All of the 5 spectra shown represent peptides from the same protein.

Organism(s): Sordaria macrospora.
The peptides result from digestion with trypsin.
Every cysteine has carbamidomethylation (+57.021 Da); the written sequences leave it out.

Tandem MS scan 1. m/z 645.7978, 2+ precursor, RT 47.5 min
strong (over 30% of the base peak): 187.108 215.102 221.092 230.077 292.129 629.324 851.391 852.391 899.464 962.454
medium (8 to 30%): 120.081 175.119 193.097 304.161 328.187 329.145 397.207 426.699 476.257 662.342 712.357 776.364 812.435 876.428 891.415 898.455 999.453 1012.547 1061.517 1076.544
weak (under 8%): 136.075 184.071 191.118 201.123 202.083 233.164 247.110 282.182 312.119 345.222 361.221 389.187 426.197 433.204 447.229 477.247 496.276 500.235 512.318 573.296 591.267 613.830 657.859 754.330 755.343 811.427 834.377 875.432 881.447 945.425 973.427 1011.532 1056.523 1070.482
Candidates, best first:
1. NDVANDWMAVR: confident
Peak annotations: 175.119 [y1]; 202.083 [a2]; 230.077 [b2]; 312.119 [b3-NH3]; 329.145 [b3]; 345.222 [y3]; 389.187 [y6++]; 476.257 [y4]; 662.342 [y5]; 891.415 [y7]; 945.425 [y8-NH3]; 962.454 [y8]; 1061.517 [y9]

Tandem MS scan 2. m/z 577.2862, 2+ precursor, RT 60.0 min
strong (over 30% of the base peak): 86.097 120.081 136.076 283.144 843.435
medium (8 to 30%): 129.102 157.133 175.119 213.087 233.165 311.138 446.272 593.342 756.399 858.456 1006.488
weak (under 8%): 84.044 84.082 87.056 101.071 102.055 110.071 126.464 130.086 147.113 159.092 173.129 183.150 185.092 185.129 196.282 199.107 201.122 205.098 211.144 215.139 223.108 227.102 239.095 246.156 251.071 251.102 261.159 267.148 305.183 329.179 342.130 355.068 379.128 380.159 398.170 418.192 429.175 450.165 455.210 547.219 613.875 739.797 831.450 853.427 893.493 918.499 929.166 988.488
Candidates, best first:
1. FYSYFSLAR: confident
Peak annotations: 86.097 [immonium L/I]; 120.081 [immonium F]; 136.076 [immonium Y]; 157.133 [internal LA-CO]; 173.129 [internal SL-CO]; 175.119 [y1]; 185.129 [internal LA]; 201.122 [internal SL]; 223.108 [internal YS-CO]; 246.156 [y2]; 251.102 [internal YS]; 283.144 [a2]; 311.138 [b2]; 380.159 [b3-H2O]; 398.170 [b3]; 446.272 [y4]; 593.342 [y5]; 756.399 [y6]; 843.435 [y7]; 988.488 [y8-H2O]; 1006.488 [y8]

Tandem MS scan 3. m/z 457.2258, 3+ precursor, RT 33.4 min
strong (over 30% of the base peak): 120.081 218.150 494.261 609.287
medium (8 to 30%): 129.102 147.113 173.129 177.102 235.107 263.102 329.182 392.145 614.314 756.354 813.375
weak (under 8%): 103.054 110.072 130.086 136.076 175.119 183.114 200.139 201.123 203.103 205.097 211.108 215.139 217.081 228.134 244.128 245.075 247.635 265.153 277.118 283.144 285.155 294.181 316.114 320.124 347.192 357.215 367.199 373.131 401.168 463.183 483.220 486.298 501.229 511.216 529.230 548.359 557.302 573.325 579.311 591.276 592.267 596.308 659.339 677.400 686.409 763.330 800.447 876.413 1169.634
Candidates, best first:
1. LKDEAGFDFEAK: confident
Peak annotations: 120.081 [immonium F]; 129.102 [y1-H2O]; 130.086 [y1-NH3]; 147.113 [y1]; 177.102 [internal GF-CO]; 200.139 [y2-H2O]; 201.123 [y2-NH3]; 205.097 [internal GF]; 217.081 [internal DE-CO]; 218.150 [y2]; 235.107 [internal FD-CO]; 244.128 [internal KD]; 245.075 [internal DE]; 247.635 [y4++]; 263.102 [internal FD]; 277.118 [internal FE]; 316.114 [internal DEA]; 320.124 [internal GFD]; 329.182 [y3-H2O]; 347.192 [y3]; 357.215 [b3]; 392.145 [internal DFE]; 463.183 [internal DFEA]; 494.261 [y4]; 591.276 [y5-H2O]; 596.308 [b6-H2O]; 609.287 [y5]; 614.314 [b6]; 756.354 [y6]; 813.375 [y7]; 876.413 [b8]

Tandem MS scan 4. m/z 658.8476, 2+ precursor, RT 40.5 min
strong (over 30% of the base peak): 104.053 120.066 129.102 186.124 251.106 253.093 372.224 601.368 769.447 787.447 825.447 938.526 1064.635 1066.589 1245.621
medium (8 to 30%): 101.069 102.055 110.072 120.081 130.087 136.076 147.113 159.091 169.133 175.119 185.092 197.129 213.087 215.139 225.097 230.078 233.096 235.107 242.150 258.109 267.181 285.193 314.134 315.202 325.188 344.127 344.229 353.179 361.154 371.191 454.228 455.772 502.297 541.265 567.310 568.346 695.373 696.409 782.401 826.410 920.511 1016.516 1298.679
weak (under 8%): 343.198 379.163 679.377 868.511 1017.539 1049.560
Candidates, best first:
1. GKVSPVQELQMT: confident
Peak annotations: 102.055 [y1-H2O]; 104.053 [immonium M]; 120.066 [y1]; 169.133 [internal PV-CO]; 185.092 [internal SP]; 186.124 [b2]; 197.129 [internal PV]; 233.096 [y2-H2O]; 242.150 [internal LQ]; 251.106 [y2]; 258.109 [internal QE]; 267.181 [b3-H2O]; 285.193 [b3]; 315.202 [internal KVS]; 325.188 [internal PVQ]; 344.229 [a4]; 353.179 [internal QEL-H2O]; 361.154 [y3-H2O]; 371.191 [internal QEL]; 372.224 [b4]; 379.163 [y3]; 454.228 [internal PVQE]; 567.310 [internal PVQEL]; 568.346 [b6]; 679.377 [b7-NH3]; 695.373 [internal PVQELQ]; 696.409 [b7]; 825.447 [b8]; 938.526 [b9]; 1049.560 [b10-NH3]; 1066.589 [b10]

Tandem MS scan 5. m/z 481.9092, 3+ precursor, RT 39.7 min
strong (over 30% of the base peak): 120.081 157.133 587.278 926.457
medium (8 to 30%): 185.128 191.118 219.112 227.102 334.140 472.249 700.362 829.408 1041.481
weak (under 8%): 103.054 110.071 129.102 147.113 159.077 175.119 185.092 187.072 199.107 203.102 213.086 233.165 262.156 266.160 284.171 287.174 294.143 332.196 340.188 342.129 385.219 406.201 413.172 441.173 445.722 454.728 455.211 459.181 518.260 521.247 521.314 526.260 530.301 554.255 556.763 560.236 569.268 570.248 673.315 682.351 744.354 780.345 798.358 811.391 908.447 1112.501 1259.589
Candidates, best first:
1. ALFADPEIN(deam)STHK: confident
Peak annotations: 110.071 [immonium H]; 120.081 [immonium F]; 129.102 [y1-H2O]; 147.113 [y1]; 157.133 [a2]; 159.077 [internal AD-CO]; 185.092 [internal DP-CO]; 185.128 [b2]; 187.072 [internal AD]; 191.118 [internal FA-CO]; 199.107 [internal PE-CO]; 213.086 [internal DP]; 219.112 [internal FA]; 227.102 [internal PE]; 266.160 [y2-H2O]; 284.171 [y2]; 294.143 [y5++]; 332.196 [b3]; 334.140 [internal FAD]; 340.188 [internal PEI]; 342.129 [internal DPE]; 385.219 [y3]; 406.201 [y7-H2O++]; 441.173 [internal N(deam)STH]; 454.728 [y8-H2O++]; 455.211 [internal DPEI]; 472.249 [y4]; 518.260 [b5]; 521.247 [y9++]; 556.763 [y10++]; 569.268 [y5-H2O]; 570.248 [y5-NH3]; 587.278 [y5]; 682.351 [y6-H2O]; 700.362 [y6]; 744.354 [b7]; 811.391 [y7-H2O]; 829.408 [y7]; 908.447 [y8-H2O]; 926.457 [y8]; 1041.481 [y9]; 1259.589 [y11]

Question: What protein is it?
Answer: Threonine synthase (SMACR_08873, A0A8S8ZFR0).

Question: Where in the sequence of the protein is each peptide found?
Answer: GKVSPVQELQMT (196-207), ALFADPEINSTHK (232-244), FYSYFSLAR (264-272), LKDEAGFDFEAK (498-509), NDVANDWMAVR (526-536).

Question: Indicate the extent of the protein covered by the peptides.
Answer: The coverage comes to 57 of 554 residues, or 10%.